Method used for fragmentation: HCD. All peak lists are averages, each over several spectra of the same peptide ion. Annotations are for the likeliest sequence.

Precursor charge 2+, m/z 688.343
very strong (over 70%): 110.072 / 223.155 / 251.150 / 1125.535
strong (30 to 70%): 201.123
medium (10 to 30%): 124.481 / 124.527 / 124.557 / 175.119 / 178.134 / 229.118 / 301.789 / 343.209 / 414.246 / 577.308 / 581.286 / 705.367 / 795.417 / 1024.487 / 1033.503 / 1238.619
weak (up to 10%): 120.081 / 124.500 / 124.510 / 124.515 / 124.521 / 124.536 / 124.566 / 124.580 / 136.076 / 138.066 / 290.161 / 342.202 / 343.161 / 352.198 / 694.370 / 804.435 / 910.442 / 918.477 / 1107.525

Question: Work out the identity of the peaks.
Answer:
- 175.119: y1
- 694.370: y6
- 910.442: y8
- 1024.487: y9
- 1125.535: y10
- 1238.619: y11
- 251.150: b2
- 352.198: b3
- 1107.525: y10-H2O
- 223.155: a2
- 110.072: immonium H
- 120.081: immonium F

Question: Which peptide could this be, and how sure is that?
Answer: HLTNDTLGAFMR
Match confidence: high

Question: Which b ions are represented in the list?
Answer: b2 and b3.